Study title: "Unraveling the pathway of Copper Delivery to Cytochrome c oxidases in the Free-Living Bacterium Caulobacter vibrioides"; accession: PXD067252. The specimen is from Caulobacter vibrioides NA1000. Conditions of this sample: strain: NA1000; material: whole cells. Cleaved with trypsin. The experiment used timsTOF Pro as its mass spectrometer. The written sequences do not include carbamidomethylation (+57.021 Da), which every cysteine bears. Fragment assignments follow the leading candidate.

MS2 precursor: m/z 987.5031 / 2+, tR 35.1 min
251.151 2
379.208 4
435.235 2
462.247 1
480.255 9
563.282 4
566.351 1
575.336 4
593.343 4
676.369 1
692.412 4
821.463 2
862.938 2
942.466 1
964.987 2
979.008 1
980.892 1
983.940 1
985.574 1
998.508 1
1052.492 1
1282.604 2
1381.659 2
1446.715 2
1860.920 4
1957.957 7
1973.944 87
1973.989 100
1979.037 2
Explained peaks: 563.28: y(5); 676.37: y(6); 1052.49: y(9); 1282.60: y(11); 1381.66: y(12); 1860.92: y(16); 251.15: b(2); 379.21: b(3); 480.26: b(4); 593.34: b(5); 692.41: b(6); 821.46: b(7); 462.25: b(4)-H2O; 575.34: b(5)-H2O; 1973.99: precursor
Potential peptides:
1) IHQTLVETDFNISETAR - almost certain, 99%
Chemical formula: C85H136N24O30; Precursor error: +3.2 ppm; Share of listed intensity explained: 57%; Source protein: Two-component response regulator protein (CCNA_01845, A0A0H3C8Y0); Location: 142-158